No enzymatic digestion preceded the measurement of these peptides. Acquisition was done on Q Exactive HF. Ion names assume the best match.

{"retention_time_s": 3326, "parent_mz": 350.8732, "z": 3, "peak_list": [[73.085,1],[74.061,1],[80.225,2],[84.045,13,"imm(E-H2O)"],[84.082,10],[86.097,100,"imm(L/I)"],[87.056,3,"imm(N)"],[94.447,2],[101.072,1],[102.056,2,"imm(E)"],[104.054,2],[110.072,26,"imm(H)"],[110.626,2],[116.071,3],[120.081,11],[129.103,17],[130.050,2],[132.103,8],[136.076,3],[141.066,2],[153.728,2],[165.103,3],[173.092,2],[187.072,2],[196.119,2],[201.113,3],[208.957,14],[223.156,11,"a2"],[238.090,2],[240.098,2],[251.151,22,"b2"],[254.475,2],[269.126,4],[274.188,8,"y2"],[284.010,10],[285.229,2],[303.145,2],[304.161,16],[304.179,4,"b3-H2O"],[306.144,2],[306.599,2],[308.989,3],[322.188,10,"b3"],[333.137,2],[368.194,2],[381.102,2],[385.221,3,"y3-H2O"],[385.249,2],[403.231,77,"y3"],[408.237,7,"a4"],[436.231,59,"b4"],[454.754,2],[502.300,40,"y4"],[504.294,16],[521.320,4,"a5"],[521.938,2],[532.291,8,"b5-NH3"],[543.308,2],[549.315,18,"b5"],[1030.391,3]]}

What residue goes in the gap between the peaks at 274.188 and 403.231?
The interval measures 129.043 and matches glutamate (E), residue mass 129.043.

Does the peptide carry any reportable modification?
No, nothing to report.

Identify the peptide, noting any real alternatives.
{"HLANIVERV": 0.99}

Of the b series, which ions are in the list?
b2, b3, b4 and b5.

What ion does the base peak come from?
m/z 86.097: imm(L/I), the immonium ion of leucine or isoleucine.

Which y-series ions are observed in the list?
y2, y3 and y4.